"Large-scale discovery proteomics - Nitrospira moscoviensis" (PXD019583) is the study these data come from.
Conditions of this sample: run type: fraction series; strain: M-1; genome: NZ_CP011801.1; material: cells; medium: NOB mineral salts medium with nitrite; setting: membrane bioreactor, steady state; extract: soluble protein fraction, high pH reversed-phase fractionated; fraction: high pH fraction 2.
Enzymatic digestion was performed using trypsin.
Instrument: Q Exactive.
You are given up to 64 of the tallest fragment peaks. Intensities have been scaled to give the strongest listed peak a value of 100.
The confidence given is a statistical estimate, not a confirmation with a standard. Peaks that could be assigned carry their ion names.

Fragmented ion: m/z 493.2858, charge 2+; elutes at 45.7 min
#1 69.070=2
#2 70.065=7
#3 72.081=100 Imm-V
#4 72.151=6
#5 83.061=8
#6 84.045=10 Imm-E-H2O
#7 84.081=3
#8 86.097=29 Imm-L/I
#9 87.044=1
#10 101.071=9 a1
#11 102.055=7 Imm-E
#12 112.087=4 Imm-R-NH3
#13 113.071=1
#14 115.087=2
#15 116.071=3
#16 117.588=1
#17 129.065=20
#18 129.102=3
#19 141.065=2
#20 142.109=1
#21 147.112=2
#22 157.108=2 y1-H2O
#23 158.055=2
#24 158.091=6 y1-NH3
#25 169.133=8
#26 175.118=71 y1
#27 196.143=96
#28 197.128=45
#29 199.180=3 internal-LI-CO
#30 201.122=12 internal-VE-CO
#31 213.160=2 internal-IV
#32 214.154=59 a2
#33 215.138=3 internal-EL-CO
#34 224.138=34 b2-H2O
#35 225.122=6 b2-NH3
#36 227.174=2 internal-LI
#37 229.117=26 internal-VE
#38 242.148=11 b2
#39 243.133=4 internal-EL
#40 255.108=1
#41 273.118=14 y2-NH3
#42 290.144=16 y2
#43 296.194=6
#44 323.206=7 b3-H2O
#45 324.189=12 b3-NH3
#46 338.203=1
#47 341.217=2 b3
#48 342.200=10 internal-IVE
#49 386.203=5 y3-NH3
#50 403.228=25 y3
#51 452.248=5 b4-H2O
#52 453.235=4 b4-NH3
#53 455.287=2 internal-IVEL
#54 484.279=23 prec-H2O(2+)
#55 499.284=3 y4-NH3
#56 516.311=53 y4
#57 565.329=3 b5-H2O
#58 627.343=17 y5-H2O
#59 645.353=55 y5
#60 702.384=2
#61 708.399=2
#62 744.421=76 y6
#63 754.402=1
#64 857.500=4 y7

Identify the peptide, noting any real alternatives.
QIVELIDR (confidence 99%)